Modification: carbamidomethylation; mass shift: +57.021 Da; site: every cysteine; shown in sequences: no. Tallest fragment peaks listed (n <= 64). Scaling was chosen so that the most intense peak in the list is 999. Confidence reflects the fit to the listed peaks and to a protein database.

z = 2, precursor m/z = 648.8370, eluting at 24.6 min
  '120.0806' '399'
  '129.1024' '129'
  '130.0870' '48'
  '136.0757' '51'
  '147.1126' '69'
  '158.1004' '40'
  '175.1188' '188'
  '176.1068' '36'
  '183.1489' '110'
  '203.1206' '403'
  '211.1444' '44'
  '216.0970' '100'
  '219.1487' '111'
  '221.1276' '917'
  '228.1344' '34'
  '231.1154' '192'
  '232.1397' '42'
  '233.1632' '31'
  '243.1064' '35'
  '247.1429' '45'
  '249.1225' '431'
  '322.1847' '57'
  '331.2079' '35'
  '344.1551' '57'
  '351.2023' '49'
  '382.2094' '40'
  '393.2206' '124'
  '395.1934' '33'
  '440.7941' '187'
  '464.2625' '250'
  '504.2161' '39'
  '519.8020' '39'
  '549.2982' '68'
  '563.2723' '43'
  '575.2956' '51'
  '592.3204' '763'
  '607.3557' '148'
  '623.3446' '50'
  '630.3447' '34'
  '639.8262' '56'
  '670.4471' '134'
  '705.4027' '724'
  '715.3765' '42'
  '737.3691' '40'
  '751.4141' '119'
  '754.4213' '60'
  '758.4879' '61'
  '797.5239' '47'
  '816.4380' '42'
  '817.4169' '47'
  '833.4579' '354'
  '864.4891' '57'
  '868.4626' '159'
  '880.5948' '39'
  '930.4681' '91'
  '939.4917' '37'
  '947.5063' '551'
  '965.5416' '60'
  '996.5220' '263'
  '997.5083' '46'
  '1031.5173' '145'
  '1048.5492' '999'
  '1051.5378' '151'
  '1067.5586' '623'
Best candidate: TFTNQIQAAFR
Probability correct: 0.99
Calculated monoisotopic mass: 1295.6622 Da
Error: -2.1 ppm
Explained intensity: 62%
From protein: Small ribosomal subunit protein uS2 (RPSA, P08865)
Protein positions: 107-117
Protein's organism: Homo sapiens
Precursor neutral mass: 1295.659 Da
Fragment matches:
  '120.0806' '399' imm(F)
  '129.1024' '129' unassigned
  '130.0870' '48' unassigned
  '136.0757' '51' unassigned
  '147.1126' '69' unassigned
  '158.1004' '40' unassigned
  '175.1188' '188' y1
  '176.1068' '36' unassigned
  '183.1489' '110' unassigned
  '203.1206' '403' unassigned
  '211.1444' '44' unassigned
  '216.0970' '100' internal TN
  '219.1487' '111' unassigned
  '221.1276' '917' a2
  '228.1344' '34' unassigned
  '231.1154' '192' b2-H2O
  '232.1397' '42' unassigned
  '233.1632' '31' unassigned
  '243.1064' '35' internal NQ
  '247.1429' '45' unassigned
  '249.1225' '431' b2
  '322.1847' '57' y2
  '331.2079' '35' unassigned
  '344.1551' '57' internal TNQ
  '351.2023' '49' unassigned
  '382.2094' '40' unassigned
  '393.2206' '124' y3
  '395.1934' '33' unassigned
  '440.7941' '187' unassigned
  '464.2625' '250' y4
  '504.2161' '39' unassigned
  '519.8020' '39' unassigned
  '549.2982' '68' unassigned
  '563.2723' '43' unassigned
  '575.2956' '51' y5-NH3
  '592.3204' '763' y5
  '607.3557' '148' unassigned
  '623.3446' '50' unassigned
  '630.3447' '34' unassigned
  '639.8262' '56' precursor-H2O^2+
  '670.4471' '134' unassigned
  '705.4027' '724' y6
  '715.3765' '42' unassigned
  '737.3691' '40' unassigned
  '751.4141' '119' unassigned
  '754.4213' '60' unassigned
  '758.4879' '61' unassigned
  '797.5239' '47' unassigned
  '816.4380' '42' y7-NH3
  '817.4169' '47' unassigned
  '833.4579' '354' y7
  '864.4891' '57' unassigned
  '868.4626' '159' unassigned
  '880.5948' '39' unassigned
  '930.4681' '91' y8-NH3
  '939.4917' '37' unassigned
  '947.5063' '551' y8
  '965.5416' '60' unassigned
  '996.5220' '263' unassigned
  '997.5083' '46' unassigned
  '1031.5173' '145' y9-NH3
  '1048.5492' '999' y9
  '1051.5378' '151' unassigned
  '1067.5586' '623' unassigned
Probably mixed in: MVAGANFYIVGR, charge 2, m/z 649.34; its peaks: 232.1397 y2; 331.2079 y3; 607.3557 y5; 754.4213 y6; 868.4626 y7; 996.5220 y9; 1067.5586 y10

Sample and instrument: The biological material was derived from Homo sapiens. Sample details: run type: fraction series; strain: HEK293; material: cells; fraction: 22. Fragmentation mode: HCD.